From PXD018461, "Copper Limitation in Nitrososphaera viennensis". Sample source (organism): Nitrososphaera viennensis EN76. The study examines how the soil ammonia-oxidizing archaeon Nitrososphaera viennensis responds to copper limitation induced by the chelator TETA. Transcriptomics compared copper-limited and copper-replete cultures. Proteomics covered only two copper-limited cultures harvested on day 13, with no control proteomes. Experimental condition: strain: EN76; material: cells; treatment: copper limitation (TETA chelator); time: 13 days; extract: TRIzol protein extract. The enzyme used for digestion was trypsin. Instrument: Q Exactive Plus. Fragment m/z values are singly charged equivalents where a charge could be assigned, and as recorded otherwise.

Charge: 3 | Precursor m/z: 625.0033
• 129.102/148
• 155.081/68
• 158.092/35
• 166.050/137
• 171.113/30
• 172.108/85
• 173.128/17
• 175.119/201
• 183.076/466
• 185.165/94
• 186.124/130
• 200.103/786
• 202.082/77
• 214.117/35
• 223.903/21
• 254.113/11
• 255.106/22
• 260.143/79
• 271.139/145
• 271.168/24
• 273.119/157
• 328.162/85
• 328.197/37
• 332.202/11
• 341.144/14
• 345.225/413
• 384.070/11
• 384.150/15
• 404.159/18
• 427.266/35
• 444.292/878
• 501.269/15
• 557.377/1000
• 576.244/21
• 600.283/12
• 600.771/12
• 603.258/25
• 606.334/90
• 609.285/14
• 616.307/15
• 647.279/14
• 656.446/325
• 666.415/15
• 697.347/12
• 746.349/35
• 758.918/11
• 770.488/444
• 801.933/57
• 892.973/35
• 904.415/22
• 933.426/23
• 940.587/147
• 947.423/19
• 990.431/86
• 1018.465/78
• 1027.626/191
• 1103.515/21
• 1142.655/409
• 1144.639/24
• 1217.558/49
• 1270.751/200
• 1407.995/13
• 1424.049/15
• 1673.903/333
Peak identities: {"175.119": "y1 +R", "345.225": "y3 +GL", "444.292": "y4 +V", "557.377": "y5 +I", "656.446": "y6 +V", "770.488": "y7 +N", "940.587": "y9 +GL", "1027.626": "y10 +S", "1142.655": "y11 +D", "1270.751": "y12 +K", "801.933": "y15²⁺ +SNM", "1673.903": "y16 +A", "200.103": "b2 +AQ", "271.139": "b3 +A", "603.258": "b6 +SNM", "990.431": "b10", "1103.515": "b11 +L", "1217.558": "b12 +N", "609.285": "b12²⁺", "158.092": "y1-NH3", "328.197": "y3-NH3", "427.266": "y4-NH3", "892.973": "y17-NH3²⁺", "183.076": "b2-NH3", "254.113": "b3-NH3", "341.144": "b4-NH3", "600.283": "b12-H2O²⁺", "600.771": "b12-NH3²⁺", "172.108": "a2", "171.113": "GL internal", "186.124": "NV-CO internal", "202.082": "SN internal", "214.117": "NV internal", "255.106": "ASN-H2O internal", "260.143": "MK internal", "273.119": "ASN internal", "404.159": "ASNM internal"}
Best match: AQASNMKDSGLNVIVGLR
Confidence: almost certain
Modifications: none
Chemical formula: C78H137N25O26S
Monoisotopic mass: 1871.9887 Da
Error: -0.4 ppm
Protein match: Ketol-acid reductoisomerase (NADP(+)) (ilvC, A0A060HPS6)
Residues: 32-49
Protein's organism: Nitrososphaera viennensis
Precursor neutral mass: 1871.988 Da
Order taken from the database: A1-Q2, S4-M6, G16-L17